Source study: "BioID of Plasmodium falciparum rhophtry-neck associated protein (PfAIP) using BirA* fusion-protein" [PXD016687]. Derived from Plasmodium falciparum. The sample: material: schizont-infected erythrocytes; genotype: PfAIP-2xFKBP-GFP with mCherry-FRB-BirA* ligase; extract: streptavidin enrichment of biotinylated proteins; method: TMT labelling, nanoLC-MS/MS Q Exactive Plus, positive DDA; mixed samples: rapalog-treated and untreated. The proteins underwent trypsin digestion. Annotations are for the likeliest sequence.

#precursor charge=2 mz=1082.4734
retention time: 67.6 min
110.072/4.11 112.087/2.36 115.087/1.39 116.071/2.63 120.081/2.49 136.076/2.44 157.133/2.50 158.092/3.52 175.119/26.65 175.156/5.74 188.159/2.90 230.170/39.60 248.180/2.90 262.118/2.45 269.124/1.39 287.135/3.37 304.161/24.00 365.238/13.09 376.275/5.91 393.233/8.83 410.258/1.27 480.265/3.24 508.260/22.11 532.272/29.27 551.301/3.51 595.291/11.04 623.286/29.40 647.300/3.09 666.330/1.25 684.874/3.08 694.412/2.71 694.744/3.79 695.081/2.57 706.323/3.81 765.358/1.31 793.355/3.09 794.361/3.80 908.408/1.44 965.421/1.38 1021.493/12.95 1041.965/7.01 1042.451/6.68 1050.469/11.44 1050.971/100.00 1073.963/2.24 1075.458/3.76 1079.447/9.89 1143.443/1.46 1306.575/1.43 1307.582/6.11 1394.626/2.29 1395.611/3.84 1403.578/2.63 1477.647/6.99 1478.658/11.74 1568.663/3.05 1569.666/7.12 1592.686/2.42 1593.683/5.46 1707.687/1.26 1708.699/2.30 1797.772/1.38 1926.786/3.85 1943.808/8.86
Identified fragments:
175.119 y1
304.161 y2
532.272 y4
647.300 y5
794.361 y6
908.408 y7
1021.493 y8
1307.582 y11
1394.626 y12
393.233 b1
508.260 b2
623.286 b3
1143.443 b8
158.092 y1-NH3
287.135 y2-NH3
1477.647 y13-CH4SO
1592.686 y14-CH4SO
706.323 b4-CH4SO
793.355 b5-CH4SO
1079.447 b8-CH4SO
1306.575 b10-CH4SO
1568.663 b12-CH4SO
365.238 a1
480.265 a2
595.291 a3
1050.469 p-CH4SO(2+)
1073.963 p-NH3(2+)
262.118 internal-NF
112.087 imm. R-NH3
120.081 imm. F
136.076 imm. Y
230.170 cleaved tag
1478.658 y13-CH4SO M+1
Match: [TMT6plex]-YDDM[Oxidation]SGNDLNFDVEER [secure]
Mods: a TMT 6/10/11-plex tag on the N-terminus and oxidation on M4; Theoretical neutral mass: 2162.9265 Da; Explained intensity: 60%; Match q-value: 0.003; Protein match: DNA helicase (mcm5, Q8WSL5); Location: 338-353; Organism: Plasmodium falciparum; Measured neutral mass: 2162.932 Da; Residues whose order the peaks leave open: G6-D8, V13-E14